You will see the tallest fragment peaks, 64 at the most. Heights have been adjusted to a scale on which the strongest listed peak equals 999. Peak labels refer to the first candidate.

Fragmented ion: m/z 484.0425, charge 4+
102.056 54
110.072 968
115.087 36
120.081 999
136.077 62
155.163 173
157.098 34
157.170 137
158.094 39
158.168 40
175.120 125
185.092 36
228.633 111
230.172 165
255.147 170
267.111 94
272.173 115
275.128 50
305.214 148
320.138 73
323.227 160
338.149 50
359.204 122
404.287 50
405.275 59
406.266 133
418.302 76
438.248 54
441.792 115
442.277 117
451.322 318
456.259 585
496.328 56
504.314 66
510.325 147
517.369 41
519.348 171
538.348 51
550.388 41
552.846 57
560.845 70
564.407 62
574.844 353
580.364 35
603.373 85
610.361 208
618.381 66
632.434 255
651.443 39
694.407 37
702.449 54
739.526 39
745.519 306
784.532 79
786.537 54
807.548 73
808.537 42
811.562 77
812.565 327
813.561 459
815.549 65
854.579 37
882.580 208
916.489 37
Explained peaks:
y1 451.322
y2 538.348
y3 651.443
y4 807.548
y6²⁺ 496.328
y7²⁺ 560.845
b1 442.277
imm E 102.056
imm H 110.072
whole tag 305.214
Sequence: (+304.21)-HLEEEIARLSK(+304.21)
Assignment confidence: 99%
Other contenders: -
Modifications: a TMTpro tag on the N-terminus and a TMTpro tag on K11
Formula: C73[13C]14H147N19[15N]4O25
Explained intensity: 21%
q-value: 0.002
Protein match: Mitofusin-1 (Mfn1, Q811U4)
Measured neutral mass: 1932.141 Da

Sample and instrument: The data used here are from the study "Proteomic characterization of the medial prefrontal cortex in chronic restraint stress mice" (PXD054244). The sample material stems from Mus musculus. Recorded for this sample: material: medial prefrontal cortex. For digestion, trypsin was used. Note that the instrument was Orbitrap Fusion Lumos.